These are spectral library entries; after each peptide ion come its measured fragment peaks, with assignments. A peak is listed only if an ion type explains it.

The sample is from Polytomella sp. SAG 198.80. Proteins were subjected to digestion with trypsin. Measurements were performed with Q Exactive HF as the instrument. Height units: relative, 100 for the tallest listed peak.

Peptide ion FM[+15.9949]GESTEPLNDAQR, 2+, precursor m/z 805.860
peak 120.081 1 F immonium
peak 175.119 1 y1
peak 231.114 1 b2-CH4SO
peak 295.111 4 b2
peak 334.106 2 internal-M[+15.9949]GE
peak 352.131 2 b3
peak 374.214 7 y3
peak 440.214 1 internal-PLND
peak 453.179 2 a4
peak 481.178 1 b4
peak 489.239 2 y4
peak 586.252 2 y5-NH3
peak 603.280 3 y5
peak 796.389 5 y7-NH3
peak 813.419 90 y7
peak 942.464 21 y8
peak 1043.507 23 y9
peak 1130.543 56 y10
peak 1259.577 9 y11
peak 1298.578 11 y12-H2O
peak 1316.609 100 y12
Confidence: 99%

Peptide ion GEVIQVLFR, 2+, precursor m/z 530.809
peak 120.080 36 F immonium
peak 175.118 21 y1
peak 187.070 13 b2
peak 286.138 17 b3
peak 534.340 25 y4
peak 662.396 100 y5
peak 775.472 99 y6
peak 874.536 52 y7
Confidence: 99%